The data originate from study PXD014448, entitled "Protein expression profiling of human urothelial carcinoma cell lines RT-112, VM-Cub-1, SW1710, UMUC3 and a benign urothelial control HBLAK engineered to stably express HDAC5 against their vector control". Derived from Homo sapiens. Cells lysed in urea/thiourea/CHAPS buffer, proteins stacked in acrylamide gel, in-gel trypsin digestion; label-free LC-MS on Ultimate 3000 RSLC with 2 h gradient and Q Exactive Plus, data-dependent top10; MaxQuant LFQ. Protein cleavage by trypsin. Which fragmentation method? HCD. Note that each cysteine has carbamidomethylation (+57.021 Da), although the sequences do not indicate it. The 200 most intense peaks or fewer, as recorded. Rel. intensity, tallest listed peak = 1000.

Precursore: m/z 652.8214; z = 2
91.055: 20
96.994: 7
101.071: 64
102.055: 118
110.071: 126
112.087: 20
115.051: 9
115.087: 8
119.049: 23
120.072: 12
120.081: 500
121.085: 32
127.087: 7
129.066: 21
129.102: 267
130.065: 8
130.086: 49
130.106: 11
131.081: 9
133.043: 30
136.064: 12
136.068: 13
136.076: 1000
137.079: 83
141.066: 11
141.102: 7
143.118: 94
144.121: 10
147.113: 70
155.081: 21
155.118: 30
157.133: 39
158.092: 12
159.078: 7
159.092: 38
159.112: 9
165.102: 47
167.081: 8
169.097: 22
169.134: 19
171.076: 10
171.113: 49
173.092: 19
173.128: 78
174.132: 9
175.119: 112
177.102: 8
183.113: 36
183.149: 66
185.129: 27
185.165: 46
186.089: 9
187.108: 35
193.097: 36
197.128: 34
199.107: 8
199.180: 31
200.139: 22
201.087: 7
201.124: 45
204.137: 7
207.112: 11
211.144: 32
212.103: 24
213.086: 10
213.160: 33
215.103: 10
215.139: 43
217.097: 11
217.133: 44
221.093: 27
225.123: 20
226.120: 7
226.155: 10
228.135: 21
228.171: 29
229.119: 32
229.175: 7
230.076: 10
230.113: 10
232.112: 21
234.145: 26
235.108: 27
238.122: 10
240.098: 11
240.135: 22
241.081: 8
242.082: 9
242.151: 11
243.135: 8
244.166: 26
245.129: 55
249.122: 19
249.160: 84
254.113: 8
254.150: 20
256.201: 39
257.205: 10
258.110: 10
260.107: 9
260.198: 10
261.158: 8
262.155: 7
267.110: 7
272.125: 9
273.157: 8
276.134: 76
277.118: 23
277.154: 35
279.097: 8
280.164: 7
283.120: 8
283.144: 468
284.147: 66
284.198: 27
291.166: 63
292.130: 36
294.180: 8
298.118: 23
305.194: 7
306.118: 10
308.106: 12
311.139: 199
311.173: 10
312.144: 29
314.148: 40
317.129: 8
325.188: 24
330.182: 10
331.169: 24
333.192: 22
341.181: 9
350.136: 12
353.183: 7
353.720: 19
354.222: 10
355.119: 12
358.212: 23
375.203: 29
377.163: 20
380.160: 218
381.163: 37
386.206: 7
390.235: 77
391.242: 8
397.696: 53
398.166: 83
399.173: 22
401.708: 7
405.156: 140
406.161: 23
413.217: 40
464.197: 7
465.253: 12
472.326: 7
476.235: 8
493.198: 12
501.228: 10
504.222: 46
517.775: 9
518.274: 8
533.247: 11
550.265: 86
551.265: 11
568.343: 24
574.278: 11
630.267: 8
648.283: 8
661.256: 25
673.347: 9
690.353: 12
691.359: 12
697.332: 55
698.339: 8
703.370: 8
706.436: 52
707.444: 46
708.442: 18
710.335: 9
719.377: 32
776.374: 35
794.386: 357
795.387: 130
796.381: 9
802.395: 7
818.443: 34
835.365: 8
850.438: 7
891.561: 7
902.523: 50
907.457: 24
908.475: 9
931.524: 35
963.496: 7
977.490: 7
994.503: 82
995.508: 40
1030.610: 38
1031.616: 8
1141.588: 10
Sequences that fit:
- YFSLPFCVGSK, confident, 99%
Monoisotopic mass: 1303.6271 Da
Explained intensity: 59%
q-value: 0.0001
From protein: Transmembrane 9 superfamily member 3 (TM9SF3, Q9HD45)
Residues: 60-70
Marked peaks:
147.113 y1
234.145 y2
291.166 y3
390.235 y4
550.265 y5
697.332 y6
794.386 y7
397.696 y7^2
994.503 y9
311.139 b2
129.102 y1-18
130.086 y1-17
273.157 y3-18
776.374 y7-18
380.160 b3-18
283.144 a2
173.128 internal SL-28
183.113 internal SL-18
183.149 internal LP-28
201.124 internal SL
207.112 internal FS-28
211.144 internal LP
217.097 internal FS-18
217.133 internal PF-28
232.112 internal CV-28
235.108 internal FS
245.129 internal PF
260.107 internal CV
308.106 internal FC
317.129 internal CVG
358.212 internal LPF
405.156 internal PFC
464.197 internal FCVG
648.283 internal PFCVGS
120.081 Imm-F
133.043 Imm-C(cam)
136.076 Imm-Y
121.085 Imm-F isotope
130.106 y1-18 isotope
137.079 Imm-Y isotope
174.132 internal SL-28 isotope
284.147 a2 isotope
312.144 b2 isotope
381.163 b3-18 isotope
391.242 y4 isotope
406.161 internal PFC isotope
551.265 y5 isotope
698.339 y6 isotope
795.387 y7 isotope
995.508 y9 isotope